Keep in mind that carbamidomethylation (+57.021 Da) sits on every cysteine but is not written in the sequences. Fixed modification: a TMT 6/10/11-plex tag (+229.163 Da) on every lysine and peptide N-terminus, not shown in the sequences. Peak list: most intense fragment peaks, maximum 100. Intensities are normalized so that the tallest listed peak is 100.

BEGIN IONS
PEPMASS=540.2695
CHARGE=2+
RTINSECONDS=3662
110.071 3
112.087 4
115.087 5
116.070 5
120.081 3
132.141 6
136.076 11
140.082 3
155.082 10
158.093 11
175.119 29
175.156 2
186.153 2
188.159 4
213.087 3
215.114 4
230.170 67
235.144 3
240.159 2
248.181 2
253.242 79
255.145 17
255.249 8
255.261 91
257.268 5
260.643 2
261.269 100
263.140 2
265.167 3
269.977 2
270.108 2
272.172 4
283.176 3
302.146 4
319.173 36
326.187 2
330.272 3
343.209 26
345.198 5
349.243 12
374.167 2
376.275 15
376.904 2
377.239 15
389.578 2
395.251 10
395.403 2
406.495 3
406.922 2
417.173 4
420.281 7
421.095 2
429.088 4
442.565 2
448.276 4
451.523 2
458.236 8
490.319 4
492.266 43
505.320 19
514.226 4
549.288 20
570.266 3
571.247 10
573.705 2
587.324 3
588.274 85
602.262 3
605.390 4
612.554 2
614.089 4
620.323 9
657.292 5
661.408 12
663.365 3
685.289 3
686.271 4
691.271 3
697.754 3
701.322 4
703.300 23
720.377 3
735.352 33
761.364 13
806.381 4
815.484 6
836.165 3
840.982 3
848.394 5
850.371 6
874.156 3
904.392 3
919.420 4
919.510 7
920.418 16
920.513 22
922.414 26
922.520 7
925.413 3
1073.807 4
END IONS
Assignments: 175.119 is y1 +R | 319.173 is y3 +SG | 588.274 is y6 +GPD | 703.300 is y7 +N(deam) | 377.239 is b1 +F | 492.266 is b2 +N(deam) | 549.288 is b3 +G | 761.364 is b5 +PD | 848.394 is b6 +S | 158.093 is y1-NH3 | 215.114 is y2-NH3 | 302.146 is y3-NH3 | 417.173 is y4-NH3 | 514.226 is y5-NH3 | 570.266 is y6-H2O | 571.247 is y6-NH3 | 685.289 is y7-H2O | 686.271 is y7-NH3 | 349.243 is a1 | 270.108 is int N(deam)GP | 112.087 is R-NH3 immonium | 120.081 is F immonium | 230.170 is tag ion
Candidate sequences:
  FN(deam)GPDSGR (confident)
Elemental formula: C43[13C]4H71N12[15N]O16; Theoretical neutral mass: 1078.5246 Da; Error: -0.2 ppm; Share of listed intensity explained: 36%; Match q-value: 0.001; Protein match: Heterogeneous nuclear ribonucleoprotein G (MGAL_10B022968, A0A8B6DM48); Position in protein: 485-492; Order taken from the database: P4-D5

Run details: Sample from Mytilus galloprovincialis. The sample: run type: fraction series; material: gills; mixed conditions: control, solvent control (acetone) and TDCPP 10 µg/L at 7 and 28 days; extract: high pH reversed-phase peptide fraction; fraction: fraction 2. Protease for the digest: trypsin. The instrument used was LTQ Orbitrap Elite.